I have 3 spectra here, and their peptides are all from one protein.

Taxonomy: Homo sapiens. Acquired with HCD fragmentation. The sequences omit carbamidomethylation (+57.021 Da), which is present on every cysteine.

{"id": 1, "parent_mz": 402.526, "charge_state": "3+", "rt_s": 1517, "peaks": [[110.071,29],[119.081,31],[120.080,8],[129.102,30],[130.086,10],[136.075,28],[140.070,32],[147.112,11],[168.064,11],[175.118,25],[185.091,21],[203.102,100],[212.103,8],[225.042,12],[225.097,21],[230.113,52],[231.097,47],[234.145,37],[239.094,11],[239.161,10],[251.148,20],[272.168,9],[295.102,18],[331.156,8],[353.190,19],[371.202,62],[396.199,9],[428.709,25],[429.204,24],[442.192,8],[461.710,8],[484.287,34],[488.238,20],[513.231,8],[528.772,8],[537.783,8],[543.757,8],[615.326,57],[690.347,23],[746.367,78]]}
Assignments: 147.112 (y(1) +K); 234.145 (y(2) +S); 371.202 (y(3) +H); 484.287 (y(4) +I); 615.326 (y(5) +M); 746.367 (y(6) +M); 488.238 (y(8)^2+ +TQ); 231.097 (b(2) +TE); 129.102 (y(1)-H2O); 130.086 (y(1)-NH3); 353.190 (y(3)-H2O); 428.709 (y(7)-H2O^2+); 429.204 (y(7)-NH3^2+); 543.757 (y(9)-H2O^2+); 442.192 (b(4)-H2O); 203.102 (a(2)); 212.103 (internal-TQ-H2O); 225.097 (internal-HS); 230.113 (internal-TQ); 251.148 (internal-IH); 513.231 (internal-MMIH); 110.071 (immonium H)
Possible peptides:
1. TETQMMIHSK 99%

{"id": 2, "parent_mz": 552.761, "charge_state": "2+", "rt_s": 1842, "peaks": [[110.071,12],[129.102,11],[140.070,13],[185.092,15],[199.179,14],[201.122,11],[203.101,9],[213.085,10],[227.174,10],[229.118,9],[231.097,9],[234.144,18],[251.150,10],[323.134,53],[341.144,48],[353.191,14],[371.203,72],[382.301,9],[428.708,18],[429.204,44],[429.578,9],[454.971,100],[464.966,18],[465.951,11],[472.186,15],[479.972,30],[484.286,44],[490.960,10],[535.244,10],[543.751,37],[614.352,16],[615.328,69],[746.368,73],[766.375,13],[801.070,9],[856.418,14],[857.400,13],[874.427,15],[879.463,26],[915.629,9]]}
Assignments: 234.144 (y(2) +SK); 371.203 (y(3) +H); 484.286 (y(4) +I); 615.328 (y(5) +M); 746.368 (y(6) +M); 874.427 (y(7) +Q); 231.097 (b(2) +ET); 129.102 (y(1)-H2O); 353.191 (y(3)-H2O); 856.418 (y(7)-H2O); 857.400 (y(7)-NH3); 428.708 (y(7)-H2O^2+); 429.204 (y(7)-NH3^2+); 213.085 (b(2)-H2O); 341.144 (b(3)-H2O); 472.186 (b(4)-H2O); 203.101 (a(2)); 543.751 (p-H2O^2+); 251.150 (internal-IH); 110.071 (immonium H)
Possible peptides:
1. ETQMMIHSK 99%

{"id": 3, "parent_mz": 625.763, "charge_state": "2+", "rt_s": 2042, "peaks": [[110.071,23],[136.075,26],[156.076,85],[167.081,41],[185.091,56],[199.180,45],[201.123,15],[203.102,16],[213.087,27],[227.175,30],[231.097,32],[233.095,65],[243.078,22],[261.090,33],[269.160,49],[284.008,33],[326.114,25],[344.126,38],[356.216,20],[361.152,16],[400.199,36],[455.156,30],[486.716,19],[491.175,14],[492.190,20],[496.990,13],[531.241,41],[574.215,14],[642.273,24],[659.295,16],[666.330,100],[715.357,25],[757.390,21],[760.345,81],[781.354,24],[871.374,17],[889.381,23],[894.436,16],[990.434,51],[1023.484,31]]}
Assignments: 156.076 (y(1) +H); 269.160 (y(2) +I); 400.199 (y(3) +M); 531.241 (y(4) +M); 659.295 (y(5) +Q); 760.345 (y(6) +T); 889.381 (y(7) +E); 990.434 (y(8) +T); 261.090 (b(2) +EM); 491.175 (b(4) +TE); 642.273 (y(5)-NH3); 871.374 (y(7)-H2O); 486.716 (y(8)-H2O^2+); 243.078 (b(2)-H2O); 344.126 (b(3)-H2O); 574.215 (b(5)-H2O); 233.095 (a(2)); 203.102 (internal-TE-CO); 213.087 (internal-TE-H2O); 231.097 (internal-TE); 361.152 (internal-TQM); 492.190 (internal-TQMM); 110.071 (immonium H)
Possible peptides:
1. EMTETQMMIH 99%

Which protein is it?
G-protein coupled receptor 183 (GPR183, P32249).

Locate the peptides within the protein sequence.
EMTETQMMIH (345-354), TETQMMIHSK (347-356), ETQMMIHSK (348-356).

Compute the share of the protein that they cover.
12 of 361 residues covered (3%).